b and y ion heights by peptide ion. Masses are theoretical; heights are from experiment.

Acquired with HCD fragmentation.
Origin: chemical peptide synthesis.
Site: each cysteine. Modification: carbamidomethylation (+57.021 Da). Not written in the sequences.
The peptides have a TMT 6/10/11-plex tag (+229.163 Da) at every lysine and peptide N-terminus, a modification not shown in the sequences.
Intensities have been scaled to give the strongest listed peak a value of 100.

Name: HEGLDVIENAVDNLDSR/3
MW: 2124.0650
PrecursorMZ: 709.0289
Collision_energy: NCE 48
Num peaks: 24
175.119 16 y1
184.118 3 b1++
248.639 10 b2++
262.151 82 y2
277.150 36 b3++
333.692 7 b4++
367.229 38 b1
377.178 5 y3
391.206 100 b5++
440.740 5 b6++
490.262 2 y4
496.272 20 b2
497.282 3 b7++
553.293 29 b3
604.305 16 y5
666.377 10 b4
719.332 7 y6
781.404 68 b5
818.400 5 y7
880.473 8 b6
889.437 2 y8
993.557 1 b7
1003.480 2 y9
1132.523 1 y10

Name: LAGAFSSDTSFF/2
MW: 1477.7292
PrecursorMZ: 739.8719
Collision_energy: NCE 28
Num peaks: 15
166.086 16 y1
313.155 91 y2
343.254 9 b1
400.187 6 y3
414.291 10 b2
471.313 4 b3
501.234 4 y4
542.350 57 b4
689.418 100 b5
776.450 61 b6
863.482 33 b7
978.509 55 b8
1079.557 39 b9
1166.589 88 b10
1313.657 6 b11

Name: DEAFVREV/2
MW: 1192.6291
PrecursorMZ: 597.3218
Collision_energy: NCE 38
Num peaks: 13
118.086 5 y1
247.129 2 y2
345.197 46 b1
403.230 10 y3
474.261 85 b6++
502.298 7 y4
538.782 26 b7++
545.277 64 b3
649.367 7 y5
692.345 100 b4
720.404 27 y6
791.414 34 b5
849.446 43 y7

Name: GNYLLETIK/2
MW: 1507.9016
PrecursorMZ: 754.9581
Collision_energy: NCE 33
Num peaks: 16
287.192 19 b1
376.276 100 y1
401.235 32 b2
489.360 27 y2
564.298 39 b3
590.407 45 y3
677.382 50 b4
719.450 33 y4
790.466 28 b5
832.534 29 y5
919.509 23 b6
945.618 12 y6
1020.556 14 b7
1108.682 5 y7
1133.640 8 b8
1222.724 3 y8

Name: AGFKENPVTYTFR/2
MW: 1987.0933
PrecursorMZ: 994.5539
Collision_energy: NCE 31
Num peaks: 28
175.119 100 y1
301.207 59 b1
322.187 20 y2
358.229 16 b2
423.235 41 y3
505.297 23 b3
553.324 24 b6++
586.298 27 y4
601.850 19 b7++
651.385 55 b8++
687.346 35 y5
701.908 47 b9++
783.440 39 b10++
815.943 23 y11++
833.964 71 b11++
844.454 99 y12++
862.555 25 b4
883.467 100 y7
907.498 65 b12++
991.598 80 b5
997.510 92 y8
1105.641 77 b6
1126.553 53 y9
1202.693 25 b7
1301.762 23 b8
1483.811 24 y10
1687.901 32 y12
1813.989 32 b12

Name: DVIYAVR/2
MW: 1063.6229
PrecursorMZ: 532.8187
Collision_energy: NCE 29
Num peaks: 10
175.119 100 y1
274.187 3 y2
345.197 31 b1
444.266 14 b2
508.288 9 y4
557.350 34 b3
621.372 11 y5
720.440 67 y6
791.450 81 b5
890.518 33 b6

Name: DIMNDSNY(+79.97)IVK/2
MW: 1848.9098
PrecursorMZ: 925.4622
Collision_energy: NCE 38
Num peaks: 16
345.197 89 b1
376.276 100 y1
458.281 46 b2
475.344 37 y2
588.428 13 y3
589.322 28 b3
703.365 14 b4
818.392 56 b5
831.458 19 y4
905.424 8 b6
1019.467 14 b7
1032.533 17 y6
1261.603 4 y8
1262.496 6 b8
1375.580 4 b9
1474.649 4 b10

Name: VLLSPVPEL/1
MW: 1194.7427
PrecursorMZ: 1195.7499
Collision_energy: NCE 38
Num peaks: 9
261.145 2 y2
329.239 74 b1
358.197 27 y3
442.323 100 b2
457.266 1 y4
555.407 63 b3
642.439 56 b4
739.492 5 b5
838.560 9 b6

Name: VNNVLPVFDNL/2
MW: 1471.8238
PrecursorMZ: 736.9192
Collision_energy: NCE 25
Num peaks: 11
246.145 9 y2
361.172 3 y3
508.240 8 y4
557.324 3 b3
656.393 21 b4
704.361 24 y6
769.477 100 b5
817.445 3 y7
965.598 24 b7
1112.667 6 b8
1227.693 5 b9